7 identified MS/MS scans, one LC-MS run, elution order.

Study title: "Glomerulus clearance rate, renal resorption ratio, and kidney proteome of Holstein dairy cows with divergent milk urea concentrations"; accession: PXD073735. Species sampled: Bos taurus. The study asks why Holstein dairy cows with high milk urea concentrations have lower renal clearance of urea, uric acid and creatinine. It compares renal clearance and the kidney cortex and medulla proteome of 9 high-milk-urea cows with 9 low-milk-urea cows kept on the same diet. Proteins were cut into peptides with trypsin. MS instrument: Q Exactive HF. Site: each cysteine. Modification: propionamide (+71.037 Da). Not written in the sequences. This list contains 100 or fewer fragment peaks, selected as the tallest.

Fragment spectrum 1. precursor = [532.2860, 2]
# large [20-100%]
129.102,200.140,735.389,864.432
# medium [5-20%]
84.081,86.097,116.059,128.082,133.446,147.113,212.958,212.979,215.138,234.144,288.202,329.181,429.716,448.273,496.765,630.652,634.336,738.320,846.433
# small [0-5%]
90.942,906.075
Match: AKETADTISK
Confidence in the match: almost certain, 99%
Mods: none
Calculated monoisotopic mass: 1062.5557 Da
Bonds covered: 7 of 9
Protein: Receptor expression-enhancing protein 5 (REEP5, Q29RM3)
Protein's organism: Bos taurus
Identified fragments: y(1)+ = 147.11, y(2)+ = 234.14, y(4)+ = 448.27, y(6)+ = 634.34, y(7)+ = 735.39, y(8)+ = 864.43, y(9)++ = 496.77, b(2)+ = 200.14, b(3)+ = 329.18, y(1)-H2O+ = 129.10, y(8)-H2O+ = 846.43, internal-TI = 215.14, imm(K-NH3) = 84.08, imm(L/I) = 86.10

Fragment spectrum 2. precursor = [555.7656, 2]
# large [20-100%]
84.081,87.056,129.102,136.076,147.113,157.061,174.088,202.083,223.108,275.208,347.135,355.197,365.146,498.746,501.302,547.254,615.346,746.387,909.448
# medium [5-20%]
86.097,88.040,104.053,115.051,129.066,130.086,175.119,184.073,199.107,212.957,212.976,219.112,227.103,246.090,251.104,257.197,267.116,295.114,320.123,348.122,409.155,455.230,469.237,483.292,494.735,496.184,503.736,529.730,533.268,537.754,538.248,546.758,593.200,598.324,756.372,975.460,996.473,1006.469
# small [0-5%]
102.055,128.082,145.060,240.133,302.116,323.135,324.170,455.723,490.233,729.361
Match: NSYMNPEKK
Confidence in the match: almost certain, 99%
Mods: none
Calculated monoisotopic mass: 1109.5175 Da
Bonds covered: 7 of 8
Protein: Neprilysin (MME, E1BPL8)
Protein's organism: Bos taurus
Identified fragments: y(1)+ = 147.11, y(2)+ = 275.21, y(4)+ = 501.30, y(5)+ = 615.35, y(6)+ = 746.39, y(7)+ = 909.45, y(7)++ = 455.23, y(8)+ = 996.47, y(8)++ = 498.75, b(2)+ = 202.08, b(3)+ = 365.15, b(4)+ = 496.18, y(1)-H2O+ = 129.10, y(1)-NH3+ = 130.09, y(2)-H2O+ = 257.20, y(4)-H2O+ = 483.29, y(5)-NH3+ = 598.32, y(6)-NH3+ = 729.36, y(8)-NH3++ = 490.23, b(2)-H2O+ = 184.07, b(3)-H2O+ = 347.14, b(3)-NH3+ = 348.12, b(5)-NH3+ = 593.20, a(1)+ = 87.06, a(2)+ = 174.09, precursor-H2O++ = 546.76, precursor-NH3++ = 547.25, internal-PE-CO = 199.11, internal-SY-CO = 223.11, internal-PE = 227.10, internal-MN = 246.09, internal-SY = 251.10, internal-YM-CO = 267.12, internal-YM = 295.11, internal-PEK = 355.20, internal-YMN = 409.16, imm(K-NH3) = 84.08, imm(E) = 102.06, imm(M) = 104.05, imm(Y) = 136.08

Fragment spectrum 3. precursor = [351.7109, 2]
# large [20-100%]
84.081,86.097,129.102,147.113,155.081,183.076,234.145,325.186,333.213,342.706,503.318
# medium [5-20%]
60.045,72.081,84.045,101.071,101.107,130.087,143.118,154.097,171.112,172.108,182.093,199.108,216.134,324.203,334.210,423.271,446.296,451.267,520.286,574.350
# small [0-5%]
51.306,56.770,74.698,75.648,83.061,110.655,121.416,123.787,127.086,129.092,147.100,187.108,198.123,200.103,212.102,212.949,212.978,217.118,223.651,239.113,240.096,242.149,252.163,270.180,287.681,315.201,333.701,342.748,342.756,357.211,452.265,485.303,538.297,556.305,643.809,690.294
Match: QAGLVSK
Confidence in the match: almost certain, 99%
Mods: none
Calculated monoisotopic mass: 701.4072 Da
Bonds covered: 6 of 6
Identified fragments: y(1)+ = 147.11, y(2)+ = 234.15, y(3)+ = 333.21, y(4)+ = 446.30, y(4)++ = 223.65, y(5)+ = 503.32, y(5)++ = 252.16, y(6)+ = 574.35, y(6)++ = 287.68, b(2)+ = 200.10, b(6)+ = 556.31, y(1)-H2O+ = 129.10, y(1)-NH3+ = 130.09, y(2)-H2O+ = 216.13, y(2)-NH3+ = 217.12, y(3)-H2O+ = 315.20, y(5)-H2O+ = 485.30, b(2)-H2O+ = 182.09, b(2)-NH3+ = 183.08, b(3)-H2O+ = 239.11, b(3)-NH3+ = 240.10, b(5)-H2O+ = 451.27, b(6)-H2O+ = 538.30, a(1)+ = 101.07, a(2)+ = 172.11, precursor-H2O++ = 342.71, internal-GL-CO = 143.12, internal-GL = 171.11, internal-VS = 187.11, internal-AGL = 242.15, internal-GLV = 270.18, internal-GLVS = 357.21, imm(S) = 60.05, imm(V) = 72.08, imm(Q-NH3) = 84.05, imm(K-NH3) = 84.08, imm(L/I) = 86.10, imm(K) = 101.11

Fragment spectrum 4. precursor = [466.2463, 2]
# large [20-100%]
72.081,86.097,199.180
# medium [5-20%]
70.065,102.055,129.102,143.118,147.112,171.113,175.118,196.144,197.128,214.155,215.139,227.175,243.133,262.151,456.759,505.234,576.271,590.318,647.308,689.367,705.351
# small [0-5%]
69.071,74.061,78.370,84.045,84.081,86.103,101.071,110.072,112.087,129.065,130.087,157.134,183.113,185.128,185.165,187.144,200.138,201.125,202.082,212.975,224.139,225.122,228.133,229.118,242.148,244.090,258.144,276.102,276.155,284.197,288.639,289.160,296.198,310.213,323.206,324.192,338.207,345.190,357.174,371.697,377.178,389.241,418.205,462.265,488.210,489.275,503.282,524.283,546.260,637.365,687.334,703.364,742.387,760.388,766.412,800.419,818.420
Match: ELLAQDSR
Confidence in the match: almost certain, 99%
Mods: none
Calculated monoisotopic mass: 930.4771 Da
Bonds covered: 6 of 7
Protein: D-aspartate oxidase (DDO, P31228)
Protein's organism: Bos taurus
Identified fragments: y(1)+ = 175.12, y(2)+ = 262.15, y(3)+ = 377.18, y(4)+ = 505.23, y(5)+ = 576.27, y(5)++ = 288.64, y(6)+ = 689.37, b(2)+ = 243.13, y(4)-NH3+ = 488.21, b(2)-H2O+ = 225.12, b(3)-H2O+ = 338.21, a(1)+ = 102.06, a(2)+ = 215.14, internal-LA-CO = 157.13, internal-LA = 185.13, internal-LL-CO = 199.18, internal-LL = 227.18, internal-QD = 244.09, imm(E-H2O) = 84.05, imm(L/I) = 86.10, imm(Q) = 101.07, imm(R-NH3) = 112.09

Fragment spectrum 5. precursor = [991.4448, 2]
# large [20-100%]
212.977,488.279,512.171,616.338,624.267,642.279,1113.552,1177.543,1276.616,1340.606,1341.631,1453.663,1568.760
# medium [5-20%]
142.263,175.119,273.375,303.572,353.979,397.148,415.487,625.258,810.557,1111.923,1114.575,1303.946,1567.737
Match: EGGGNNLYGEEM(+15.99)VQALER
Confidence in the match: highly likely, 90%
Mods: oxidation on M12
Calculated monoisotopic mass: 1980.8847 Da
Bonds covered: 6 of 17
Protein: Glutathione synthetase (GSS, Q5EAC2)
Protein's organism: Bos taurus
Identified fragments: y(1)+ = 175.12, y(4)+ = 488.28, y(5)+ = 616.34, y(10)+ = 1177.54, y(11)+ = 1340.61, y(13)+ = 1567.74, b(7)+ = 642.28, y(10)-CH4SO+ = 1113.55, y(11)-CH4SO+ = 1276.62, b(5)-H2O+ = 397.15, b(6)-NH3+ = 512.17, b(7)-H2O+ = 624.27, b(7)-NH3+ = 625.26

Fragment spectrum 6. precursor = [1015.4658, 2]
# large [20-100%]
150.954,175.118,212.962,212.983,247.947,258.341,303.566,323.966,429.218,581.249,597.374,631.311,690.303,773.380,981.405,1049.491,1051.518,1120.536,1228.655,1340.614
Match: GDFELQGYAFEAAAEQQR
Confidence in the match: highly likely, 90%
Mods: none
Calculated monoisotopic mass: 2028.9177 Da
Bonds covered: 6 of 17
Protein: Beta-ureidopropionase 1 (UPB1, A0A3Q1MFR9)
Protein's organism: Bos taurus
Identified fragments: y(1)+ = 175.12, y(5)+ = 631.31, y(7)+ = 773.38, y(9)+ = 1049.49, y(10)+ = 1120.54, y(12)+ = 1340.61, b(6)+ = 690.30

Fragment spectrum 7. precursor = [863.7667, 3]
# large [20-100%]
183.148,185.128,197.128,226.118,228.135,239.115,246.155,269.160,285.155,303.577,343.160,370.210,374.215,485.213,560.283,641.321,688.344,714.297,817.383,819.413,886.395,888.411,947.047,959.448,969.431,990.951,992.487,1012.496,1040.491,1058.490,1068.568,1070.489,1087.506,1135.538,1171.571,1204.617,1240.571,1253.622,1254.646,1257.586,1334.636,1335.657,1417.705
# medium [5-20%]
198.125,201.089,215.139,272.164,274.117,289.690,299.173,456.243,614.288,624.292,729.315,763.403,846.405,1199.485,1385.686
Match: AIEAANAYSSILQAVQAAEGAADQAR
Confidence in the match: highly likely, 90%
Mods: none
Calculated monoisotopic mass: 2588.2831 Da
Bonds covered: 12 of 25
Protein: Laminin subunit alpha-5 (LAMA5, A0A3Q1MA79)
Protein's organism: Bos taurus
Identified fragments: y(2)+ = 246.16, y(3)+ = 374.22, y(5)+ = 560.28, y(7)+ = 688.34, y(8)+ = 817.38, y(9)+ = 888.41, y(10)+ = 959.45, y(11)+ = 1087.51, y(14)+ = 1385.69, b(2)+ = 185.13, b(5)+ = 456.24, b(7)+ = 641.32, b(12)+ = 1204.62, y(6)-NH3+ = 614.29, y(11)-NH3+ = 1070.49, y(13)-NH3+ = 1240.57, b(7)-NH3+ = 624.29, internal-AVQA = 370.21